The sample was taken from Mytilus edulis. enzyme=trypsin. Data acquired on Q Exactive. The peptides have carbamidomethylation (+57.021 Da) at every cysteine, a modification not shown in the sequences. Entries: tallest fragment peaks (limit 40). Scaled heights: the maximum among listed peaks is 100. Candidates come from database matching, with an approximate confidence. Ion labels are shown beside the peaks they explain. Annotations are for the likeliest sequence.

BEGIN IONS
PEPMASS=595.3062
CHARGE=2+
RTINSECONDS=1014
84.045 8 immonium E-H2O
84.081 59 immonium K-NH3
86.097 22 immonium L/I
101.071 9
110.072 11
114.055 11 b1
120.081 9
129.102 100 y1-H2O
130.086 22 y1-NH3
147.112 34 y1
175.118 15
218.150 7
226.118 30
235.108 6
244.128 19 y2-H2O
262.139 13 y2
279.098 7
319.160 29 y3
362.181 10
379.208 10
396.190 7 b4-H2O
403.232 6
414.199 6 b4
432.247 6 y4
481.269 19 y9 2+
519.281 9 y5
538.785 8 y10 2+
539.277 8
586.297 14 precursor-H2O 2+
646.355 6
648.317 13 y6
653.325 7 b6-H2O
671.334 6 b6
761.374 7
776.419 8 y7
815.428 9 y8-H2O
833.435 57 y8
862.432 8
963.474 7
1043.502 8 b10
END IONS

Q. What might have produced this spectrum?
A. [Acetyl]-ADKGKESIGDK
Match confidence: very strong
Other candidates: -

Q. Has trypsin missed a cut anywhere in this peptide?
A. The peptide has 2, after K3 and K5.